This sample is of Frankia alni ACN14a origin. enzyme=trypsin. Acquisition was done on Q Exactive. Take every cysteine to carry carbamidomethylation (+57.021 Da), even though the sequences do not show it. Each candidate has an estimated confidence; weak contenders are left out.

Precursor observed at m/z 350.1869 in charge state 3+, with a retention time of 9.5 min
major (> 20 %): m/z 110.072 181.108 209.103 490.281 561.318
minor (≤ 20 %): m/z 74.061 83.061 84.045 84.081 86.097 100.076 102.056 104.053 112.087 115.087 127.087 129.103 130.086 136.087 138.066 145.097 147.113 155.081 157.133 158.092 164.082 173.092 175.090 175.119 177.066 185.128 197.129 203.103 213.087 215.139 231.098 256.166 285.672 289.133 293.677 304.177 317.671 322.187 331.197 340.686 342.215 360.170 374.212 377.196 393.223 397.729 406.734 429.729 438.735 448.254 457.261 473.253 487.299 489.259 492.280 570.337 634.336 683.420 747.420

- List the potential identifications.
  ATEIM[+15.9949]RPSK, very high

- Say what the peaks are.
  147.113 = y1 +K, 74.061 = y1++, 331.197 = y3 +PS, 487.299 = y4 +R, 634.336 = y5 +M[+15.9949], 317.671 = y5++, 747.420 = y6 +I, 374.212 = y6++, 438.735 = y7++ +E, 489.259 = y8++ +T, 173.092 = b2 +AT, 129.103 = y1-H2O, 130.086 = y1-NH3, 570.337 = y5-CH4SO, 285.672 = y5-CH4SO++, 683.420 = y6-CH4SO, 342.215 = y6-CH4SO++, 406.734 = y7-CH4SO++, 429.729 = y7-H2O++, 457.261 = y8-CH4SO++, 155.081 = b2-H2O, 145.097 = a2, 84.045 = Imm-E-H2O, 84.081 = Imm-K-NH3, 86.097 = Imm-L/I, 102.056 = Imm-E, 104.053 = Imm-M, 112.087 = Imm-R-NH3